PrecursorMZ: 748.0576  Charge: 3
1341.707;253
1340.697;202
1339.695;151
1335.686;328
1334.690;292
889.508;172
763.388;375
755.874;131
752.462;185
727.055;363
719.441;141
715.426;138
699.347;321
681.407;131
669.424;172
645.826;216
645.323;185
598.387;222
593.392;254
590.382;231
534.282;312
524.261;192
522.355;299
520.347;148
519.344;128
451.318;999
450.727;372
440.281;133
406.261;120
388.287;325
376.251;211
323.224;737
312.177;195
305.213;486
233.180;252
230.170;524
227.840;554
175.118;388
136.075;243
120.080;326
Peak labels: 451.318 (y1+ +K[TMTpro]), 598.387 (y2+ +F), 669.424 (y3+ +A), 534.282 (b2+ +[TMTpro]-NN[Deamidated]), 763.388 (b5+ +GTA), 450.727 (b6++ +H), 524.261 (b7++ +F), 645.323 (b9++ +LE), 752.462 (y4-CH4SO+), 120.080 (imm F), 305.213 (intact tag), 645.826 (b9++ iso1)
Peptide call: [TMTpro]-NN[Deamidated]GTAHFLEHM[Oxidation]AFK[TMTpro]
Match confidence: 90%
Not ruled out: [TMTpro]-N[Deamidated]NGTAHFLEHM[Oxidation]AFK[TMTpro] (5%)
Too few site-determining ions to place the modification firmly.
Molecular formula: C88[13C]14H154N22[15N]4O28S
Calculated mass: 2241.1498 Da
Precursor error: +0.5 ppm
Intensity explained: 35%
Cleavages seen: 8 of 13
Source protein: Mitochondrial-processing peptidase subunit beta (PMPCB, O75439)
Protein's organism: Homo sapiens
Observed mass: 2241.151 Da

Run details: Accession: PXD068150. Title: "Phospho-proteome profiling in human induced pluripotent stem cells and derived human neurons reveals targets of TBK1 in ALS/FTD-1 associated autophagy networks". The analysed material came from Homo sapiens. Recorded for this sample: method: TMTpro 18-plex, Orbitrap HCD MS2. Proteins were subjected to digestion with trypsin. Acquired with HCD fragmentation.